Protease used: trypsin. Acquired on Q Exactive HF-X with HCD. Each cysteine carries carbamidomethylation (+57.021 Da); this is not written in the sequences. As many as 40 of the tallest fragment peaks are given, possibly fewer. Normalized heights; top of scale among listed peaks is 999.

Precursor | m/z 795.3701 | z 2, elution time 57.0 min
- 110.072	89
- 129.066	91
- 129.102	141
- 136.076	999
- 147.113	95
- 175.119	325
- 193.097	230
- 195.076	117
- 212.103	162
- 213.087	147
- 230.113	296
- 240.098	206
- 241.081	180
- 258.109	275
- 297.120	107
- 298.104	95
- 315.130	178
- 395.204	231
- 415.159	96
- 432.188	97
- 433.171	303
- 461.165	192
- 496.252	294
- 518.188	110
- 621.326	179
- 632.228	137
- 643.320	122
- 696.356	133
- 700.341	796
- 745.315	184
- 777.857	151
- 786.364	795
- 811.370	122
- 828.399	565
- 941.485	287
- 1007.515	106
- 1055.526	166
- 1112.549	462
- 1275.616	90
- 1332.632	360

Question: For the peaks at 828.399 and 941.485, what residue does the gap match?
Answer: Taking the difference yields 113.086, in agreement with leucine or isoleucine (L/I), residue mass 113.084.

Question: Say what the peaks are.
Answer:
mz,ion
175.119,y1 +R
395.204,y3 +GY
496.252,y4 +T
643.320,y5 +F
700.341,y6 +G
828.399,y7 +Q
941.485,y8 +L
1055.526,y9 +N
1112.549,y10 +G
1275.616,y11 +Y
1332.632,y12 +G
258.109,b2 +QE
315.130,b3 +G
811.370,y7-NH3
240.098,b2-H2O
241.081,b2-NH3
297.120,b3-H2O
298.104,b3-NH3
461.165,b4-NH3
518.188,b5-NH3
632.228,b6-NH3
745.315,b7-NH3
230.113,a2
786.364,precursor-H2O^2+
136.076,imm(Y)

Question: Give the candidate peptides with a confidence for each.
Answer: QEGYGNLQGFTGYR (prob. 99%)

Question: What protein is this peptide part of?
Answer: RHD3a, RHD3/Sey1 family GTPase involved in the ER-to-Golgi traffic (RHD3a, D8LTX2), residues 534 to 547.